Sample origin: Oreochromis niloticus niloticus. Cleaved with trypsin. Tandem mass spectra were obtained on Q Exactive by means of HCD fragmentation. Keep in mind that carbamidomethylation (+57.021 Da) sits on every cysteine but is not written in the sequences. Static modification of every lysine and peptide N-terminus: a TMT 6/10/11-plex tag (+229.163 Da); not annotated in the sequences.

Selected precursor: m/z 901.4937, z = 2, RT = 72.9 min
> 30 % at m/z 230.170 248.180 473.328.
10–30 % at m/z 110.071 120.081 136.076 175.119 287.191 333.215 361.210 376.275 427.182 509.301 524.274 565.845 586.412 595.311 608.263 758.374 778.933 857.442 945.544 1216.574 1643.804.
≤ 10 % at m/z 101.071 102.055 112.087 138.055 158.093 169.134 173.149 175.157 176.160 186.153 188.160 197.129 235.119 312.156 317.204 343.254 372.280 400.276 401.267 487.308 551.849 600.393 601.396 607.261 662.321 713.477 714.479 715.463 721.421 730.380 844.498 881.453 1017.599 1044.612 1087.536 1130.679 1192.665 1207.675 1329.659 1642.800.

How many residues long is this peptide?
Number of residues: 11.

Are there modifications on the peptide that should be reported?
No reportable modification.

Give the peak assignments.
376.275  y1
473.328  y2
586.412  y3
844.498  y5
945.544  y6
1044.612  y7
1207.675  y8
361.210  b1
524.274  b2
595.311  b3
758.374  b4
857.442  b5
1087.536  b7
1216.574  b8
1329.659  b9
333.215  a1
730.380  a4
102.055  imm. E
136.076  imm. Y
230.170  tag ion

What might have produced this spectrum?
  MYAYVTEELPK - very high, 99%

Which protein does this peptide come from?
S-formylglutathione hydrolase (ESD, A0A669DJU0), residues 156 to 166.

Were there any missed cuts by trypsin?
No, none.